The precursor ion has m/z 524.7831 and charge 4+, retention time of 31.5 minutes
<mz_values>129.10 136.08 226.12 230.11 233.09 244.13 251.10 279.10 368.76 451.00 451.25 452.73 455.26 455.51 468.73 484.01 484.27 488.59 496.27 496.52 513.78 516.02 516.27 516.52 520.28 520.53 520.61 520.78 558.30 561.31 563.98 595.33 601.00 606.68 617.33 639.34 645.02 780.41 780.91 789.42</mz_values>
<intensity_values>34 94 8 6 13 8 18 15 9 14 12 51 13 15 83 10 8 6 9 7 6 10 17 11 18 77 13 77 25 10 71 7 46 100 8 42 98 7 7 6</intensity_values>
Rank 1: YDKILAHSRIRGRDQGPN, highly likely, 90%
Modified residues: none
Molecular formula: C89H146N32O27
Monoisotopic mass: 2095.1035 Da
Precursor mass error: -0.1 ppm
Neutral mass: 2095.103 Da
Order not fixed by the main ion series: A6-D14, Q15-G16, P17-N18
Fragment matches:
230.11 → y2
488.59 → y13^3
563.98 → y15^3
606.68 → y16^3
455.26 → y16^4
645.02 → y17^3
484.01 → y17^4
279.10 → b2
520.28 → b4
561.31 → b14^3
780.41 → y14-NH3^2
251.10 → a2
520.53 → prec-NH3^4
244.13 → int. DK
136.08 → imm(Y)
455.51 → y16^4 isotope
484.27 → y17^4 isotope
520.78 → prec-NH3^4 isotope
780.91 → y14-NH3^2 isotope

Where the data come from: The specimen is from Homo sapiens. Sample conditions: material: tumor tissue; clinical group: clear cell renal cell carcinoma; extract: HLA class II peptides (Tü39 and L243 immunoprecipitation). Protease treatment was omitted before the peptides were measured. Fragmentation: HCD; instrument: LTQ Orbitrap.